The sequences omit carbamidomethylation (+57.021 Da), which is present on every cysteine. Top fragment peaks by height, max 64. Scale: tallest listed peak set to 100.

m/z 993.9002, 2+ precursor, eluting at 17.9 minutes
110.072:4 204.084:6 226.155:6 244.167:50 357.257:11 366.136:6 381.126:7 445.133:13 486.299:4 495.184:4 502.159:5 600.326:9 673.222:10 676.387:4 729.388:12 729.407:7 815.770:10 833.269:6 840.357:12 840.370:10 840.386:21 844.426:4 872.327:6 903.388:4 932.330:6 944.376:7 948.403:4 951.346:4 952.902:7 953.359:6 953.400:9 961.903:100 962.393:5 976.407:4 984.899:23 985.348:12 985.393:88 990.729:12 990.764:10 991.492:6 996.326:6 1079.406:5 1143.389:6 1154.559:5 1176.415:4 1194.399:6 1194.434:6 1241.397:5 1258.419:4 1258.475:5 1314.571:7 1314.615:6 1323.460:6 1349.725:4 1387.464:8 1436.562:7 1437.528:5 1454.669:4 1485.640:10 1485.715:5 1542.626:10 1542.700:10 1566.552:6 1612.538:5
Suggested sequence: CM[Oxidation]HGGNCYFDENELPK (0.99)
Modified residues: oxidation on M2 | Chemical formula: C82H119N23O29S3 | Monoisotopic mass: 1985.7706 Da | Precursor mass error: +7.7 ppm | Intensity explained: 68% | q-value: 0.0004 | Observed mass: 1985.786 Da | Order not fixed by the main ion series: C1-M2, G5-N6, P15-K16
Fragment ions:
110.072  H immonium
226.155  y2-H2O+
244.167  y2+
357.257  y3+
445.133  b3+
486.299  y4+
495.184  b5-CH4SO+
502.159  b4+
600.326  y5+
673.222  b6+
729.388  y6+
815.770  b13++
833.269  b7+
840.357  y14++
844.426  y7+
872.327  b14++
961.903  precursor-CH4SO++
984.899  precursor-H2O++
985.393  precursor-NH3++
991.492  y8+
996.326  b8+
1143.389  b9+
1154.559  y9+
1241.397  b10-NH3+
1258.419  b10+
1314.571  y10+
1323.460  b11-CH4SO+
1387.464  b11+
1485.640  y12+
1542.626  y13+
1566.552  b13-CH4SO+
1612.538  b13-H2O+

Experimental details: The sample under study is from Rattus rattus. Experimental condition: extract: purified megalin with co-purified proteins. Proteolytic enzyme: trypsin. Analysis was carried out on TripleTOF 5600.